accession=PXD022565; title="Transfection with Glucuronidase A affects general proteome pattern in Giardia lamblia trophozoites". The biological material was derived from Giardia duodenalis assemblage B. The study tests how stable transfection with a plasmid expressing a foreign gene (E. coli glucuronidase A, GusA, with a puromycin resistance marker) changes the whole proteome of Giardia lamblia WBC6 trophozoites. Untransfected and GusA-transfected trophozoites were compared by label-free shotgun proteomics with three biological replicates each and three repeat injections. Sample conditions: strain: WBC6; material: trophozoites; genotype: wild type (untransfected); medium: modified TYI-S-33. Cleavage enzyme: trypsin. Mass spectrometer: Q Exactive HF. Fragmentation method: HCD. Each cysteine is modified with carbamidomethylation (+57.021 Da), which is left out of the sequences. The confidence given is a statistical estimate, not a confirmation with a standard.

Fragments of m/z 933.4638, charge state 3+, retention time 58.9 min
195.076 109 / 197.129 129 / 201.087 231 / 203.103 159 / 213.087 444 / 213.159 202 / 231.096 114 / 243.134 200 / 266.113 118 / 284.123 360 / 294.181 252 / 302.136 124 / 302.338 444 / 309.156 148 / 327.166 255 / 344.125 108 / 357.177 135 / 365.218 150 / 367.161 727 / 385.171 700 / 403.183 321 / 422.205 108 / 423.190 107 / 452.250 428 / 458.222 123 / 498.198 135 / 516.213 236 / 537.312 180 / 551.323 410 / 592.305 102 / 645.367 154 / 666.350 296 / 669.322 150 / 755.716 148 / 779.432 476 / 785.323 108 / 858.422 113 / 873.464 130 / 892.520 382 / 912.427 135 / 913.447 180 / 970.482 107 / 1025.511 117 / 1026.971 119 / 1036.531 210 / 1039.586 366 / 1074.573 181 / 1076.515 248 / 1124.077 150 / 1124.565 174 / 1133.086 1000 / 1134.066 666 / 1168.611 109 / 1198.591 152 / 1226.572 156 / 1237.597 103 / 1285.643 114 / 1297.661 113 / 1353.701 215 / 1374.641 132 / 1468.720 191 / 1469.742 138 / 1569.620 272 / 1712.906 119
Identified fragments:
294.18  y2+
365.22  y3+
452.25  y4+
551.32  y5+
666.35  y6+
779.43  y7+
892.52  y8+
1039.59  y9+
1353.70  y11+
1468.72  y12+
913.45  y15++
1133.09  y19++
1198.59  y20++
231.10  b2+
302.14  b3+
403.18  b4+
1025.51  y17-NH3++
1124.08  y19-H2O++
1124.57  y19-NH3++
213.09  b2-H2O+
284.12  b3-H2O+
385.17  b4-H2O+
516.21  b5-H2O+
203.10  a2+
309.16  internal PTQ-H2O
327.17  internal PTQ
669.32  internal PTQLND
Peptide matches:
- ETATMPTQLNDKDWQFIIDVSAFK | 99%
Formula: C126H192N30O40S | Calculated monoisotopic mass: 2797.3633 Da | Mass error: +2.2 ppm | Matched intensity: 54% | Bond coverage: 15 of 23 | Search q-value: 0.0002 | Precursor neutral mass: 2797.370 Da | Order not fixed by the main ion series: E1-T2, P6-L9, N10-K12, W14-Q15, F23-K24